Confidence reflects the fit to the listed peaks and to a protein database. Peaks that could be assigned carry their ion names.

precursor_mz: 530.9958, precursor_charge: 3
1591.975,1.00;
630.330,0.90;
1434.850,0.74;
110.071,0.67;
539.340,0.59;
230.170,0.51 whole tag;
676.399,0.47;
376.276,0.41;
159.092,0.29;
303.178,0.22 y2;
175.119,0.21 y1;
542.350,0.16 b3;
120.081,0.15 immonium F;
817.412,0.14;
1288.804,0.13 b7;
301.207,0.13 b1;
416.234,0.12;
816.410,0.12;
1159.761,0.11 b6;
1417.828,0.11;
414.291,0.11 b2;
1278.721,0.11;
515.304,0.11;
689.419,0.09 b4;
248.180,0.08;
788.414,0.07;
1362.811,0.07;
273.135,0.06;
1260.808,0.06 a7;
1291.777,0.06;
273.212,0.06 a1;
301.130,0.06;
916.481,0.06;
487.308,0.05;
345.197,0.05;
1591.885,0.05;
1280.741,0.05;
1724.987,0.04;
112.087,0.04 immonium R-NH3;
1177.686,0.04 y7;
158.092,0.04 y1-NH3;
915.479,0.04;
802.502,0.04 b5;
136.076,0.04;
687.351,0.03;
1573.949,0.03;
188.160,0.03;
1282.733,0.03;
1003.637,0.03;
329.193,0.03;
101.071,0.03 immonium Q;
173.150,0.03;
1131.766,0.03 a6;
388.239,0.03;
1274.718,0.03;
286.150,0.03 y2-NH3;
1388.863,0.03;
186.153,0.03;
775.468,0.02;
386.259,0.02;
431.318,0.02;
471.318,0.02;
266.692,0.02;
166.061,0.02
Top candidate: (tmt)-ALQFLK(tmt)EQR
Est. probability: 0.99
Runners-up: none close
Calculated mass: 1589.9659 Da; Precursor error: -0.2 ppm; Bond coverage: 8 of 8

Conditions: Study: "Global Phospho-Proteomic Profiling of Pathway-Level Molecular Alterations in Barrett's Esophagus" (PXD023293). Source species: Homo sapiens. Sample details: material: esophageal biopsy; multiplexed: Barrett's esophagus, paired adjacent normal and non-Barrett's control biopsies. Proteins were proteolysed with trypsin. Measurements were performed with Q Exactive HF-X as the instrument. Charge deconvolution was applied to those fragments whose charge was readable.